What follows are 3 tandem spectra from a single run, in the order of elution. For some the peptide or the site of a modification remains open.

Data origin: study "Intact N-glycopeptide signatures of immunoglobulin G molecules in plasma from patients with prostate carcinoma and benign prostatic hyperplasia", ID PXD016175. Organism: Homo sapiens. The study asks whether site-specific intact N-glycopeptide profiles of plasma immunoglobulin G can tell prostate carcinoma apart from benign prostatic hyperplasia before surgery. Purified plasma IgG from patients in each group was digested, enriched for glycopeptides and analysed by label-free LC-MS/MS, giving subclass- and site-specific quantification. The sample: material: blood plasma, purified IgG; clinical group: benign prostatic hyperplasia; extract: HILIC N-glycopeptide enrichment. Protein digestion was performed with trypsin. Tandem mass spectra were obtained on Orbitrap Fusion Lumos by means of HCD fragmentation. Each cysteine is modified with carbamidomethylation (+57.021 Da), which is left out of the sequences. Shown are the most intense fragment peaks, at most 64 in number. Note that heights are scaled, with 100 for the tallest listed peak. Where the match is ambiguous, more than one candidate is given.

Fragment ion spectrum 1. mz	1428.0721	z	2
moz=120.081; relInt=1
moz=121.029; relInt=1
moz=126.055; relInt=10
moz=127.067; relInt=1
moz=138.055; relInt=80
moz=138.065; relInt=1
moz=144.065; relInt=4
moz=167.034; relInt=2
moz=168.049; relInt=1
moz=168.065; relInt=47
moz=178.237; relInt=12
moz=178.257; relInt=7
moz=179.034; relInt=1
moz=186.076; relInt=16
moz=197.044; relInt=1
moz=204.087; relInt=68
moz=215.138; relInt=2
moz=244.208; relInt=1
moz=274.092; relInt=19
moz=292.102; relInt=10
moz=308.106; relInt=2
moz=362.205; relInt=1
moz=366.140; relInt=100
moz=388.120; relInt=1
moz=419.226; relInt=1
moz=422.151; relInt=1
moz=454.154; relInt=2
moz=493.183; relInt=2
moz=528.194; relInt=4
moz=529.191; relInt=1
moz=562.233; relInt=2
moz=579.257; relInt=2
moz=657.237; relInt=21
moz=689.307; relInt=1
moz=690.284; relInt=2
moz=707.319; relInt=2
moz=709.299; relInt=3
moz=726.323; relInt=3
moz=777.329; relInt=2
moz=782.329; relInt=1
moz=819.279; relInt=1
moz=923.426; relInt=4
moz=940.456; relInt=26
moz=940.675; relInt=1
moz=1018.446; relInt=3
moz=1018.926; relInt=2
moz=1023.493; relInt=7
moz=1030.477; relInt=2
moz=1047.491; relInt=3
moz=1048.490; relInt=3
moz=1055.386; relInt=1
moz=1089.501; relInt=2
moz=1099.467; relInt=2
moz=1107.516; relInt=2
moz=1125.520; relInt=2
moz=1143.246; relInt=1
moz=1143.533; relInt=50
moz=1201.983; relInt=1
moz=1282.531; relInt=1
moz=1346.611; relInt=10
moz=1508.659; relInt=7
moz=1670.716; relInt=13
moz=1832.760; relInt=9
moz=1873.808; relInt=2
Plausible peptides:
#1 TLFCN(+1913.68)ASK at M+1 (highly likely)
Calculated monoisotopic mass: 2853.1254 Da
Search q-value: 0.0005
Species: Homo sapiens
Explained peaks:
moz=120.081; relInt=1; ann=imm F
moz=121.029; relInt=1; ann=unknown
moz=126.055; relInt=10; ann=unknown
moz=127.067; relInt=1; ann=unknown
moz=138.055; relInt=80; ann=oxonium HexNAc fragment
moz=138.065; relInt=1; ann=unknown
moz=144.065; relInt=4; ann=oxonium HexNAc fragment
moz=167.034; relInt=2; ann=unknown
moz=168.049; relInt=1; ann=unknown
moz=168.065; relInt=47; ann=oxonium HexNAc-2H2O
moz=178.237; relInt=12; ann=unknown
moz=178.257; relInt=7; ann=unknown
moz=179.034; relInt=1; ann=unknown
moz=186.076; relInt=16; ann=oxonium HexNAc-H2O
moz=197.044; relInt=1; ann=unknown
moz=204.087; relInt=68; ann=oxonium HexNAc
moz=215.138; relInt=2; ann=b2
moz=244.208; relInt=1; ann=unknown
moz=274.092; relInt=19; ann=oxonium NeuAc-H2O
moz=292.102; relInt=10; ann=oxonium NeuAc
moz=308.106; relInt=2; ann=internal-FC
moz=362.205; relInt=1; ann=b3
moz=366.140; relInt=100; ann=oxonium HexHexNAc
moz=388.120; relInt=1; ann=unknown
moz=419.226; relInt=1; ann=y4
moz=422.151; relInt=1; ann=internal-FCN
moz=454.154; relInt=2; ann=unknown
moz=493.183; relInt=2; ann=internal-FCNA
moz=528.194; relInt=4; ann=oxonium Hex2HexNAc
moz=529.191; relInt=1; ann=unknown
moz=562.233; relInt=2; ann=y5-NH3
moz=579.257; relInt=2; ann=y5
moz=657.237; relInt=21; ann=oxonium HexHexNAcNeuAc
moz=689.307; relInt=1; ann=b6-H2O
moz=690.284; relInt=2; ann=b6-NH3
moz=707.319; relInt=2; ann=b6
moz=709.299; relInt=3; ann=y6-NH3
moz=726.323; relInt=3; ann=y6
moz=777.329; relInt=2; ann=b7-NH3
moz=782.329; relInt=1; ann=unknown
moz=819.279; relInt=1; ann=unknown
moz=923.426; relInt=4; ann=unknown
moz=940.456; relInt=26; ann=Y0
moz=940.675; relInt=1; ann=unknown
moz=1018.446; relInt=3; ann=unknown
moz=1018.926; relInt=2; ann=unknown
moz=1023.493; relInt=7; ann=unknown
moz=1030.477; relInt=2; ann=unknown
moz=1047.491; relInt=3; ann=unknown
moz=1048.490; relInt=3; ann=unknown
moz=1055.386; relInt=1; ann=unknown
moz=1089.501; relInt=2; ann=unknown
moz=1099.467; relInt=2; ann=unknown
moz=1107.516; relInt=2; ann=unknown
moz=1125.520; relInt=2; ann=unknown
moz=1143.246; relInt=1; ann=unknown
moz=1143.533; relInt=50; ann=Y1
moz=1201.983; relInt=1; ann=unknown
moz=1282.531; relInt=1; ann=unknown
moz=1346.611; relInt=10; ann=Y2
moz=1508.659; relInt=7; ann=Y3
moz=1670.716; relInt=13; ann=Y4
moz=1832.760; relInt=9; ann=Y5
moz=1873.808; relInt=2; ann=unknown

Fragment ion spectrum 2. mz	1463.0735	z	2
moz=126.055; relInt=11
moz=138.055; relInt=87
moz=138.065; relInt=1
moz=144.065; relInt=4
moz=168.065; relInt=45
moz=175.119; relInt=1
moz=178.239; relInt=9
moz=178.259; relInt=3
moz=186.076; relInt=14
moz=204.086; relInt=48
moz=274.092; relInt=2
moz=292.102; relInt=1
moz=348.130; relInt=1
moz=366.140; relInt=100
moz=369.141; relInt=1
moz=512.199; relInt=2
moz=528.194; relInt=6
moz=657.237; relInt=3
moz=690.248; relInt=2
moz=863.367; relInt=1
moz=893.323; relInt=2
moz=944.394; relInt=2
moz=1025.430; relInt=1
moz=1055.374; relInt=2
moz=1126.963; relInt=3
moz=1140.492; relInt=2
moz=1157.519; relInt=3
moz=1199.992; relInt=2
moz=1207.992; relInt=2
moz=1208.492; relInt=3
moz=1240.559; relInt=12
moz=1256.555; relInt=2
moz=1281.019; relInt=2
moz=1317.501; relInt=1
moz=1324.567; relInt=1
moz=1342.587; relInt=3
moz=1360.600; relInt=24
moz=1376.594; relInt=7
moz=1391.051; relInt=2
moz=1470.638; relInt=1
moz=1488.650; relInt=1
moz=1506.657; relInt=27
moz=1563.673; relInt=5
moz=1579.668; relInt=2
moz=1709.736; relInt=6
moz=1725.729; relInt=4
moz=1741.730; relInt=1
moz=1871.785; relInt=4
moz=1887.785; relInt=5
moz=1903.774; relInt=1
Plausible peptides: no peptide assigned

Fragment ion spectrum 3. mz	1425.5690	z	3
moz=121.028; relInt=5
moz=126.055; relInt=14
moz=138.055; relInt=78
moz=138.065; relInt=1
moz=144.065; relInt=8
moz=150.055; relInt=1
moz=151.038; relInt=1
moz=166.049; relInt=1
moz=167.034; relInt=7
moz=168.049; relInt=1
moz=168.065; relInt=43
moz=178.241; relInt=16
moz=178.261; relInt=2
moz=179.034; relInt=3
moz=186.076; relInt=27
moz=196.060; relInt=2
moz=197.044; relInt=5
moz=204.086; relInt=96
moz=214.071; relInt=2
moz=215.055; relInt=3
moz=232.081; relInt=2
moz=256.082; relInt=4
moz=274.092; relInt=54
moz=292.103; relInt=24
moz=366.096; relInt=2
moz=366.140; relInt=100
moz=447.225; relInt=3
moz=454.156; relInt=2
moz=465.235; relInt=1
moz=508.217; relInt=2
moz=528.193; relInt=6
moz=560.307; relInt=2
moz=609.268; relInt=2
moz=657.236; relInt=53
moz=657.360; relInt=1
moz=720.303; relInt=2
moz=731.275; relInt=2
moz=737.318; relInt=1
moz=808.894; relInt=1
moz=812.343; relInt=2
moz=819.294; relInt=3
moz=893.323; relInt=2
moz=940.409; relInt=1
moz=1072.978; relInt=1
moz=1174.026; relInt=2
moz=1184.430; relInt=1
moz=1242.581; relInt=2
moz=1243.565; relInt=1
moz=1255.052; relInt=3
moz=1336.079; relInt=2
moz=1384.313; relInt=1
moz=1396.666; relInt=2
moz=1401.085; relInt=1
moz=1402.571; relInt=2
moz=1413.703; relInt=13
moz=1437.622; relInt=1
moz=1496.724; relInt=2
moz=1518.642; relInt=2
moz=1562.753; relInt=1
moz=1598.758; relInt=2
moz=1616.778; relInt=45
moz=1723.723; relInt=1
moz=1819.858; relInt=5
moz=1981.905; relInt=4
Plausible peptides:
#1 ITYSIVQTN(+2861.00)CSK (highly likely)
Calculated monoisotopic mass: 4273.6970 Da
Mass error: -2.8 ppm
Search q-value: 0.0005
Species: Homo sapiens
Explained peaks:
moz=121.028; relInt=5; ann=unknown
moz=126.055; relInt=14; ann=unknown
moz=138.055; relInt=78; ann=oxonium HexNAc fragment
moz=138.065; relInt=1; ann=unknown
moz=144.065; relInt=8; ann=oxonium HexNAc fragment
moz=150.055; relInt=1; ann=unknown
moz=151.038; relInt=1; ann=unknown
moz=166.049; relInt=1; ann=unknown
moz=167.034; relInt=7; ann=unknown
moz=168.049; relInt=1; ann=unknown
moz=168.065; relInt=43; ann=oxonium HexNAc-2H2O
moz=178.241; relInt=16; ann=unknown
moz=178.261; relInt=2; ann=unknown
moz=179.034; relInt=3; ann=unknown
moz=186.076; relInt=27; ann=oxonium HexNAc-H2O
moz=196.060; relInt=2; ann=unknown
moz=197.044; relInt=5; ann=unknown
moz=204.086; relInt=96; ann=oxonium HexNAc
moz=214.071; relInt=2; ann=unknown
moz=215.055; relInt=3; ann=unknown
moz=232.081; relInt=2; ann=unknown
moz=256.082; relInt=4; ann=unknown
moz=274.092; relInt=54; ann=oxonium NeuAc-H2O
moz=292.103; relInt=24; ann=oxonium NeuAc
moz=366.096; relInt=2; ann=unknown
moz=366.140; relInt=100; ann=oxonium HexHexNAc
moz=447.225; relInt=3; ann=b4-H2O
moz=454.156; relInt=2; ann=unknown
moz=465.235; relInt=1; ann=b4
moz=508.217; relInt=2; ann=y4
moz=528.193; relInt=6; ann=oxonium Hex2HexNAc
moz=560.307; relInt=2; ann=b5-H2O
moz=609.268; relInt=2; ann=y5
moz=657.236; relInt=53; ann=oxonium HexHexNAcNeuAc
moz=657.360; relInt=1; ann=unknown
moz=720.303; relInt=2; ann=y6-NH3
moz=731.275; relInt=2; ann=unknown
moz=737.318; relInt=1; ann=y6
moz=808.894; relInt=1; ann=Y1++
moz=812.343; relInt=2; ann=unknown
moz=819.294; relInt=3; ann=unknown
moz=893.323; relInt=2; ann=unknown
moz=940.409; relInt=1; ann=unknown
moz=1072.978; relInt=1; ann=unknown
moz=1174.026; relInt=2; ann=unknown
moz=1184.430; relInt=1; ann=unknown
moz=1242.581; relInt=2; ann=unknown
moz=1243.565; relInt=1; ann=unknown
moz=1255.052; relInt=3; ann=unknown
moz=1336.079; relInt=2; ann=unknown
moz=1384.313; relInt=1; ann=unknown
moz=1396.666; relInt=2; ann=unknown
moz=1401.085; relInt=1; ann=unknown
moz=1402.571; relInt=2; ann=unknown
moz=1413.703; relInt=13; ann=Y0
moz=1437.622; relInt=1; ann=unknown
moz=1496.724; relInt=2; ann=unknown
moz=1518.642; relInt=2; ann=unknown
moz=1562.753; relInt=1; ann=unknown
moz=1598.758; relInt=2; ann=unknown
moz=1616.778; relInt=45; ann=Y1
moz=1723.723; relInt=1; ann=unknown
moz=1819.858; relInt=5; ann=Y2
moz=1981.905; relInt=4; ann=Y3